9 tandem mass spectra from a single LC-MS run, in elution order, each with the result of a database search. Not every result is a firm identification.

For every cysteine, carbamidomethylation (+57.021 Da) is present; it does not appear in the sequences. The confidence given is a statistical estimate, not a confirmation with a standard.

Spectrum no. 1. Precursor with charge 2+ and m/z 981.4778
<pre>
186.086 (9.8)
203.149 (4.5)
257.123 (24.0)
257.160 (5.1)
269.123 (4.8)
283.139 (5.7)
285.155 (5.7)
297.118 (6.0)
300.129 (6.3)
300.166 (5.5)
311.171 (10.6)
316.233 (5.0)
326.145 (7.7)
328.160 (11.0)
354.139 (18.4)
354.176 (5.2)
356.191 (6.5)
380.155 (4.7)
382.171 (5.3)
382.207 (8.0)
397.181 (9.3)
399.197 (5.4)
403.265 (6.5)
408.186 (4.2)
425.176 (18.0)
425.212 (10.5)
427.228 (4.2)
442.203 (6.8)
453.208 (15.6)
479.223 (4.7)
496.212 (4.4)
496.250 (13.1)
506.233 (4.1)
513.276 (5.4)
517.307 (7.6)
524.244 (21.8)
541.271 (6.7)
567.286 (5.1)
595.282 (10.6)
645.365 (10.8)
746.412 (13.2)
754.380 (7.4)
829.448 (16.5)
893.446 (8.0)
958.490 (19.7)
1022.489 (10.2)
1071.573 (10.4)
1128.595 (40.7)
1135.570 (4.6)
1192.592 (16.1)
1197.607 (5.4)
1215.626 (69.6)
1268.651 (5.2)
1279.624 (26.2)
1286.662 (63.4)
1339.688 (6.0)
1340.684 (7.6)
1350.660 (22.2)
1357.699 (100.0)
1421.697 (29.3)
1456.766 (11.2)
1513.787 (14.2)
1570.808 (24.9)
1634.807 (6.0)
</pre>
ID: AANAGGVAASGLEM(+15.99)TQNSIR(+28.03) (strong, 90%)
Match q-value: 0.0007
Peaks accounted for:
mz,ion
186.09,int(AGG)
203.15,y1
257.12,b3
285.16,int(AGGV)
300.13,int(NAGG)
300.17,a4
316.23,y2
328.16,b4
403.27,y3
425.18,b6-NH3
442.20,b6
513.28,a7
517.31,y4
524.24,b7-NH3
541.27,b7
595.28,b8-NH3
645.37,y5
746.41,y6
829.45,y7-CH4SO
893.45,y7
958.49,y8-CH4SO
1022.49,y8
1071.57,y9-CH4SO
1128.60,y10-CH4SO
1135.57,y9
1192.59,y10
1215.63,y11-CH4SO
1279.62,y11
1286.66,y12-CH4SO
1350.66,y12
1357.70,y13-CH4SO
1421.70,y13
1456.77,y14-CH4SO
1513.79,y15-CH4SO
1570.81,y16-CH4SO
1634.81,y16

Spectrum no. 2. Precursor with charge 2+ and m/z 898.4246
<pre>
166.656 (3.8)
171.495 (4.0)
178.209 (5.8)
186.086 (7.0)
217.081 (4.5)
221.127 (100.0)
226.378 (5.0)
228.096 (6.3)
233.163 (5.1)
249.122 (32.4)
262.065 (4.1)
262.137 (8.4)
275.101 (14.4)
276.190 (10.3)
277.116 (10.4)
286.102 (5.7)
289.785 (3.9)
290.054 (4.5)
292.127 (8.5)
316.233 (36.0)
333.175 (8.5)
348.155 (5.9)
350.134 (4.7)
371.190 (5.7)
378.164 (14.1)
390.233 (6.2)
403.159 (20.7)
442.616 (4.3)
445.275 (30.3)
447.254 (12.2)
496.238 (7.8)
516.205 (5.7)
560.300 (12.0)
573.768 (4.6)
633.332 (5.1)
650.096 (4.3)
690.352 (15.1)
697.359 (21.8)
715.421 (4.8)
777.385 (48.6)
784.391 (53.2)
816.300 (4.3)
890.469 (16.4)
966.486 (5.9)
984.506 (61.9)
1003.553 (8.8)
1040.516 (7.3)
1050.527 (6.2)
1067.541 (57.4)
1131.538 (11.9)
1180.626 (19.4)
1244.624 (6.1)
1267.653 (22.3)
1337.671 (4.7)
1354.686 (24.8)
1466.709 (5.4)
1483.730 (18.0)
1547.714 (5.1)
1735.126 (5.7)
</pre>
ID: TFESSLM(+15.99)SLSHDELR(+28.03) (strong, 90%)
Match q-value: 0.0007
Peaks accounted for:
mz,ion
217.08,int(ES)
221.13,a2
249.12,b2
277.12,int(FE)
316.23,y2
348.16,int(SLM(+15.99))
378.16,b3
445.28,y3
560.30,y4
697.36,y5
784.39,y6
966.49,y8-H2O
984.51,y8
1067.54,y9-CH4SO
1131.54,y9
1180.63,y10-CH4SO
1244.62,y10
1267.65,y11-CH4SO
1354.69,y12-CH4SO
1483.73,y13-CH4SO

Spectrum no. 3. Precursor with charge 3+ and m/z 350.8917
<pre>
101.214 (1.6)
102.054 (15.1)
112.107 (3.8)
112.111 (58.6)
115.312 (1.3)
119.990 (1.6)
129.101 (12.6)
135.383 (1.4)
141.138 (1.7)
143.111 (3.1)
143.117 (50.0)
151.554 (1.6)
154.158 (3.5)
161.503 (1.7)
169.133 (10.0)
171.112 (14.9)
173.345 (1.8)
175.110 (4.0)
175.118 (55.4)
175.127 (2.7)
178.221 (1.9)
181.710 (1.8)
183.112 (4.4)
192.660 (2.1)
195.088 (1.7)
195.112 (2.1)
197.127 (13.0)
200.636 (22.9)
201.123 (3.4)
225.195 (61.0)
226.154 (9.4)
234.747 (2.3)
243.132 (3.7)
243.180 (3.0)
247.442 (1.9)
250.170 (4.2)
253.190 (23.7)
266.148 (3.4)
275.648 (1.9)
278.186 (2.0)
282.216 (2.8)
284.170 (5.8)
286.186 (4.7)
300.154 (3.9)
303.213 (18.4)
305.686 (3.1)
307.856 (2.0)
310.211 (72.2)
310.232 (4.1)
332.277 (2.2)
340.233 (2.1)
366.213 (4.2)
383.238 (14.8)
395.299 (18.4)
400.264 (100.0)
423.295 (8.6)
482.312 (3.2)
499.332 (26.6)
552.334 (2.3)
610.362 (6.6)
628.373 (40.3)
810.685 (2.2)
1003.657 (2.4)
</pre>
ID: (+26.02)-LLGIEVPKR (strong, 90%)
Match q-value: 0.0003
Peaks accounted for:
mz,ion
102.05,imm E
112.11,a1
143.12,int(LG-CO)
169.13,int(VP-CO)
171.11,int(LG)
175.12,y1
197.13,int(VP)
200.64,y3^2
225.20,a2
226.15,int(PK)
243.13,int(IE)
250.17,y4^2
253.19,b2
282.22,a3
286.19,y2-NH3
300.15,int(GIE)
303.21,y2
305.69,y5-H2O^2
310.21,b3
383.24,y3-NH3
395.30,a4
400.26,y3
423.30,b4
499.33,y4
552.33,b5
610.36,y5-H2O
628.37,y5

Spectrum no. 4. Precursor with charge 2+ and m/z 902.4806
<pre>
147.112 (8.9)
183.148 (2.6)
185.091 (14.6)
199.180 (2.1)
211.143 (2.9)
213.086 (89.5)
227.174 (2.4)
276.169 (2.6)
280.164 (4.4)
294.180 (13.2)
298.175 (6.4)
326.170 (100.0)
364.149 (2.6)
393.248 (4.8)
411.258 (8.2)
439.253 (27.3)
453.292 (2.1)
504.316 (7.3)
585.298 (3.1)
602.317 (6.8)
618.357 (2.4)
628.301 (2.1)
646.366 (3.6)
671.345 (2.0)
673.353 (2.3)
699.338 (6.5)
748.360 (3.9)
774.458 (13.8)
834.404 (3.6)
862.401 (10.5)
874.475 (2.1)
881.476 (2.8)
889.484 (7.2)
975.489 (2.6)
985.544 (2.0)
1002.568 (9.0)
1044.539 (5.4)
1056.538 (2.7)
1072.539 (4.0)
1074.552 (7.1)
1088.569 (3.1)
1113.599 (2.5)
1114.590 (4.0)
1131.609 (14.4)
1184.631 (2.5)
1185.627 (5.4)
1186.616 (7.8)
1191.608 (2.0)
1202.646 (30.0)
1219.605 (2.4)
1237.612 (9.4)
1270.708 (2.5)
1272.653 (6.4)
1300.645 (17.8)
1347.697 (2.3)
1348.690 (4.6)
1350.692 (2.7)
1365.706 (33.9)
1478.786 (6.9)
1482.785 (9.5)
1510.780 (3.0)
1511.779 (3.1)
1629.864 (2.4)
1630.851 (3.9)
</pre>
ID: (+26.02)-ADLLYAEIDRNPLFK (strong, 90%)
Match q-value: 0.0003
Peaks accounted for:
mz,ion
147.11,y1
183.15,int(PL-CO)
185.09,a2
199.18,int(LL-CO)
211.14,int(PL)
213.09,b2
227.17,int(LL)
276.17,y2-H2O
294.18,y2
298.18,a3
326.17,b3
364.15,int(YAE)
411.26,a4
439.25,b4
504.32,y4
585.30,b10-NH3^2
602.32,b5
618.36,y5
673.35,b6
774.46,y6
889.48,y7
985.54,y8-NH3
1002.57,y8
1113.60,y9-H2O
1114.59,y9-NH3
1131.61,y9
1184.63,y10-H2O
1185.63,y10-NH3
1202.65,y10
1272.65,a11
1300.65,b11
1347.70,y11-H2O
1348.69,y11-NH3
1365.71,y11
1478.79,y12
1482.79,a13
1510.78,b13
1511.78,b13 M+1

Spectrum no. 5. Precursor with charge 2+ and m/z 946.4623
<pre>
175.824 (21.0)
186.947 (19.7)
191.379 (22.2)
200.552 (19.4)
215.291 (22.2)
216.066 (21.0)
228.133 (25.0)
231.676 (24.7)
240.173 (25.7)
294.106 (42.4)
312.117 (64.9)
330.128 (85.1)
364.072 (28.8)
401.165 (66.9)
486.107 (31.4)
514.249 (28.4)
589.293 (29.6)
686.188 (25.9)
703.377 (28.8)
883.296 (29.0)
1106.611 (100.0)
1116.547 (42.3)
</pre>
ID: (+42.01)-ESAAIYVADDLINEQAK (weak, 40%)
Peaks accounted for:
mz,ion
312.12,b3-H2O
330.13,b3
401.17,b4
514.25,b5
589.29,y5
1116.55,y10

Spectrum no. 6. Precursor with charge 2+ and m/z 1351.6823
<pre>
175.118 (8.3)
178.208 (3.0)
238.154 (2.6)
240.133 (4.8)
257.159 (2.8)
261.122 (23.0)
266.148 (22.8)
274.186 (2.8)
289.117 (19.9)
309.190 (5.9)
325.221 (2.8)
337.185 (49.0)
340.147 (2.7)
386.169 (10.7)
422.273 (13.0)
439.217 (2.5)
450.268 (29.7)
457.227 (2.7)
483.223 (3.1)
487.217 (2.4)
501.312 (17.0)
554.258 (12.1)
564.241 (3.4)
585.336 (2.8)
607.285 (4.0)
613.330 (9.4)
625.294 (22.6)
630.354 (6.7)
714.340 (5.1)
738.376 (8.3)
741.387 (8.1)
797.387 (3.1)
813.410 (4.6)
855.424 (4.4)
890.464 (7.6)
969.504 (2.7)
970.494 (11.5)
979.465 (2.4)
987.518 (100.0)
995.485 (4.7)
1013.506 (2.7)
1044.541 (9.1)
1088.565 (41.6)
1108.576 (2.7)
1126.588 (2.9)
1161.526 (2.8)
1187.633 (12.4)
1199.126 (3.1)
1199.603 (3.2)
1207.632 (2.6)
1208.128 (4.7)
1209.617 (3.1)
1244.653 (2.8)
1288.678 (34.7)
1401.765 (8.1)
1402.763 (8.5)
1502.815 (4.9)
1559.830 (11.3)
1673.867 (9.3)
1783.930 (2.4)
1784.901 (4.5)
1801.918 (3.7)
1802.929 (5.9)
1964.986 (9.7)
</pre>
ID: (+26.02)-DFPPAAIYQNGTITVTPPYEGAVVR (strong, 90%)
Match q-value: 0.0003
Peaks accounted for:
mz,ion
175.12,y1
240.13,int(PAA)
257.16,y2-NH3
261.12,a2
266.15,int(PPA)
274.19,y2
289.12,b2
337.19,int(PPAA)
386.17,b3
450.27,int(PPAAI)
483.22,b4
487.22,int(PPYE)
501.31,y5
554.26,b5
607.29,b6-H2O
613.33,y6-NH3
625.29,b6
630.35,y6
738.38,b7
890.46,y8
969.50,y9-H2O
970.49,y9-NH3
987.52,y9
1088.57,y10
1187.63,y11
1199.13,y23-NH3^2
1207.63,y23^2
1208.13,y23^2 M+1
1288.68,y12
1401.77,y13
1402.76,y13 M+1
1502.82,y14
1559.83,y15
1673.87,y16
1783.93,y17-H2O
1784.90,y17-NH3
1801.92,y17
1802.93,y17 M+1
1964.99,y18

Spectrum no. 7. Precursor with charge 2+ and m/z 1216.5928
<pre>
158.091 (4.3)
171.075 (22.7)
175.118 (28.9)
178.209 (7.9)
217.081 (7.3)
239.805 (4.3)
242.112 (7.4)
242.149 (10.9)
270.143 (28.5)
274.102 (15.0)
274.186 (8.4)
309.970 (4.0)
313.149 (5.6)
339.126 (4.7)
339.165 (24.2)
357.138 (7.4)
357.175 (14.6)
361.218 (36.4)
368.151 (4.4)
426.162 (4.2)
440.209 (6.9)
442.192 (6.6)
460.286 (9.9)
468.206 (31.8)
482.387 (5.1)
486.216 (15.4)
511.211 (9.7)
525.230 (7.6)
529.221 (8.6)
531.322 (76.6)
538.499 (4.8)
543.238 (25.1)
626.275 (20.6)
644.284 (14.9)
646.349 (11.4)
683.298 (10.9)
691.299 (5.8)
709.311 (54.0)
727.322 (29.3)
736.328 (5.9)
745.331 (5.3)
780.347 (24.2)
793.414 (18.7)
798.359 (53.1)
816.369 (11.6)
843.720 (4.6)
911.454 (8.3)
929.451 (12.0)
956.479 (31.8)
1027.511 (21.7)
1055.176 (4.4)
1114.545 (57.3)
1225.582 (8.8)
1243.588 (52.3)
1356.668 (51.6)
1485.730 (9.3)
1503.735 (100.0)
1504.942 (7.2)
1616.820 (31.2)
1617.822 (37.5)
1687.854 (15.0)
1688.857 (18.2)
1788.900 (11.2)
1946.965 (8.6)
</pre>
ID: (+26.02)-SGVSEGTTAIFLESAYFDAVSVR (strong, 85%)
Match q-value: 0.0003
Peaks accounted for:
mz,ion
158.09,y1-NH3
171.08,b2
175.12,y1
217.08,int(SE)
242.15,a3
270.14,b3
274.10,int(SEG)
274.19,y2
339.17,b4-H2O
357.18,b4
361.22,y3
426.16,int(YFD)
460.29,y4
468.21,b5-H2O
486.22,b5
525.23,b6-H2O
531.32,y5
543.24,b6
626.28,b7-H2O
644.28,b7
646.35,y6
727.32,b8-H2O
745.33,b8
793.41,y7
798.36,b9-H2O
816.37,b9
929.45,b10
956.48,y8
1027.51,y9
1114.55,y10
1225.58,y11-H2O
1243.59,y11
1356.67,y12
1485.73,y13-H2O
1503.74,y13
1616.82,y14
1617.82,y14 M+1
1687.85,y15
1688.86,y15 M+1
1788.90,y16
1946.97,y18

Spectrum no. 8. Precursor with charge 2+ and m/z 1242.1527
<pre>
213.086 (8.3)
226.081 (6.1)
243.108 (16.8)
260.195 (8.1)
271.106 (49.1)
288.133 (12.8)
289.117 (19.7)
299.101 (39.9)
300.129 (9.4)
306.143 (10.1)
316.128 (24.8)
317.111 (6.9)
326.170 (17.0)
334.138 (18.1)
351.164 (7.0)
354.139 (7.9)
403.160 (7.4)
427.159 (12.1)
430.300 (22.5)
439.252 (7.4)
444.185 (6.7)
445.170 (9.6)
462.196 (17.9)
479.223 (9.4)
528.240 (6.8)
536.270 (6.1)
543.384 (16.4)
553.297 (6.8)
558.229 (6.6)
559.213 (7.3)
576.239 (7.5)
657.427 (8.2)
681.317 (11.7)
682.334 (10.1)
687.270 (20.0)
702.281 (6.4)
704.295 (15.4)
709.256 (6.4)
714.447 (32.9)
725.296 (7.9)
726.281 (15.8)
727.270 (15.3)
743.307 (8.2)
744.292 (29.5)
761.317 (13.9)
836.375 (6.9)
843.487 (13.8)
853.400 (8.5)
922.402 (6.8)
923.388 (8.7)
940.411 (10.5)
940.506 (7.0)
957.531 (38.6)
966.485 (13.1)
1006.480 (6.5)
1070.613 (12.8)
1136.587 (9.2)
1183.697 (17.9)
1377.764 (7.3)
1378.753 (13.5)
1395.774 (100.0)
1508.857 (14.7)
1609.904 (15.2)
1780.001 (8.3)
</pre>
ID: (+42.01)-QYQNQGLTLPDLINEGNLGLIK (moderate, 70%)
Peaks accounted for:
mz,ion
213.09,int(PD)
243.11,int(QN)
260.20,y2
300.13,int(NQG)
306.14,a2
316.13,b2-H2O
317.11,b2-NH3
326.17,int(LPD)
334.14,b2
430.30,y4
439.25,int(LPDL)
444.19,b3-H2O
445.17,b3-NH3
462.20,b3
543.38,y5
553.30,int(PDLIN)
558.23,b4-H2O
559.21,b4-NH3
576.24,b4
657.43,y6
682.33,int(PDLINE)
687.27,b5-NH3
704.30,b5
714.45,y7
743.31,b6-H2O
744.29,b6-NH3
761.32,b6
843.49,y8
940.51,y9-NH3
957.53,y9
1070.61,y10
1183.70,y11
1377.76,y13-H2O
1378.75,y13-NH3
1395.77,y13
1508.86,y14
1609.90,y15
1780.00,y17

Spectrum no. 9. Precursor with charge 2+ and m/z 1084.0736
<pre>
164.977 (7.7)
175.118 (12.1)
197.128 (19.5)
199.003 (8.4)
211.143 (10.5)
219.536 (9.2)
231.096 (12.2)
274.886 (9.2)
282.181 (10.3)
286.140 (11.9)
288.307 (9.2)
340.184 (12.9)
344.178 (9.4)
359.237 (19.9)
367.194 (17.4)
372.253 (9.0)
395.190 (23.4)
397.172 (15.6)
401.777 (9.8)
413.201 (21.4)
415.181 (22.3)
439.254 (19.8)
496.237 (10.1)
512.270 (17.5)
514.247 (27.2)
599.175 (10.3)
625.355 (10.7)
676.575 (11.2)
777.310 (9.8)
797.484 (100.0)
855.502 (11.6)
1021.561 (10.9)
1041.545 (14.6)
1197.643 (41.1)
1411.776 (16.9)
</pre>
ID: (+42.01)-AATEVLETLGVEDPILDIAR (very weak, 35%)
Peaks accounted for:
mz,ion
175.12,y1
211.14,int(PI)
231.10,int(TE)
286.14,b3
344.18,int(LET)
359.24,y3
397.17,b4-H2O
415.18,b4
439.25,int(DPIL)
496.24,b5-H2O
514.25,b5
797.48,y7
1041.55,y9
1197.64,y11
1411.78,y13

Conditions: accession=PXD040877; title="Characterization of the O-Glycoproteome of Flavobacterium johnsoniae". Species of origin: Flavobacterium johnsoniae UW101. Sample details: strain: UW101; material: soluble fraction; extract: SDS-PAGE gel bands, trypsin digest. Digestion enzyme: trypsin. Instrument = Orbitrap Fusion Lumos.